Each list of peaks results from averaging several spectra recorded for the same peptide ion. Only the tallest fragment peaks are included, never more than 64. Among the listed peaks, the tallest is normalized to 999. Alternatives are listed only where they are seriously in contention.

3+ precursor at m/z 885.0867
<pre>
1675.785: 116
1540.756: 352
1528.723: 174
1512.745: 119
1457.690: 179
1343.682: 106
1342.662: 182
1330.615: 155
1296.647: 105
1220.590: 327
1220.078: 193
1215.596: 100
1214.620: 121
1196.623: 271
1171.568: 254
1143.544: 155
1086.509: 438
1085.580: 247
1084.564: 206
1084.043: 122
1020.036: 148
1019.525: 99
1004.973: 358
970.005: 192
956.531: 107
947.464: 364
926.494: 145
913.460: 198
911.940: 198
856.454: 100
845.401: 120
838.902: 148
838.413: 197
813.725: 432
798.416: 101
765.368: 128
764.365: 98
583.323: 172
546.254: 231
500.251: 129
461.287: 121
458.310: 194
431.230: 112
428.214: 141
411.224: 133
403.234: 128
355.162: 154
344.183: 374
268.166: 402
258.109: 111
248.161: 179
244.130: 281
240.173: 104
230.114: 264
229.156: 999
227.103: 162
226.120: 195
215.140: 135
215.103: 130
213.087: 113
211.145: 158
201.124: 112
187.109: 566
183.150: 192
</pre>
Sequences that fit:
* DVPGLYDAFFADQEEFERLYTK - very high, 99%
Calculated monoisotopic mass: 2652.2384 Da
Source protein: Ribonucleoside-diphosphate reductase 1 subunit alpha (nrdA, P00452)
Order not shown by the fragments: D1-V2, G4-L5, F16-L19, T21-K22
What each peak is: 187.11: a2, 215.10: b2, 248.16: y2, 268.17: int(PGL), 411.22: y3, 431.23: int(PGLY), 546.25: int(PGLYD), 813.73: y20+++, 838.41: y13++, 838.90: y13++ isotope, 911.94: y14++, 947.46: y15++, 956.53: y7, 1004.97: y16++, 1085.58: y8, 1086.51: y17++, 1171.57: y19++, 1196.62: y9-H2O, 1214.62: y9, 1220.08: y20++, 1220.59: y20++ isotope, 1342.66: y10, 1343.68: y10 isotope, 1457.69: y11, 1528.72: y12, 1675.79: y13

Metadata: Taxonomy: Escherichia coli. MS/MS fragmentation: HCD.